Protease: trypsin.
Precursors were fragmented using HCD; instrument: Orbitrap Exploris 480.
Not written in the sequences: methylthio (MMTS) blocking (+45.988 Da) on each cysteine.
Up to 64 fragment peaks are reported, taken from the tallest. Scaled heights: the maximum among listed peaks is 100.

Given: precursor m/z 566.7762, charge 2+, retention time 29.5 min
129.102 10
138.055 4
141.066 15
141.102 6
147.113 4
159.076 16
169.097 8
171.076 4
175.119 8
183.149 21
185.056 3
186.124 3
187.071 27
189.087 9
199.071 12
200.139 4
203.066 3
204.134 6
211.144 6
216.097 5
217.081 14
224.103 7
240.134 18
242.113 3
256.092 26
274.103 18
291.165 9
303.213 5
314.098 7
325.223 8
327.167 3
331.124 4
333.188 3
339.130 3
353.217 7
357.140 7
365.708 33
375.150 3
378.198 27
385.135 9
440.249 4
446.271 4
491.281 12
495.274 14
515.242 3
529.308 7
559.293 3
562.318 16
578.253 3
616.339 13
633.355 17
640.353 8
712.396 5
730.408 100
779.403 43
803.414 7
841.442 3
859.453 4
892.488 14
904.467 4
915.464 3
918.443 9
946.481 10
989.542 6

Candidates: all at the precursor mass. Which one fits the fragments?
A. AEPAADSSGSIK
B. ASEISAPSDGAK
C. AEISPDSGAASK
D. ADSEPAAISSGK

The answer is D.

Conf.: almost certain
Ions assigned:
129.102 → y1-H2O
141.102 → internal PA-CO
147.113 → y1
159.076 → a2
169.097 → internal PA
185.056 → internal DS-H2O
186.124 → y2-H2O
187.071 → b2
189.087 → internal SE-CO
199.071 → internal SE-H2O
203.066 → internal DS
204.134 → y2
217.081 → internal SE
240.134 → internal PAA
256.092 → b3-H2O
274.103 → b3
291.165 → y3
353.217 → internal PAAI
365.708 → y8^2+
378.198 → y4
385.135 → b4-H2O
440.249 → internal PAAIS
491.281 → y5
562.318 → y6
633.355 → y7
712.396 → y8-H2O
730.408 → y8
841.442 → y9-H2O
859.453 → y9
946.481 → y10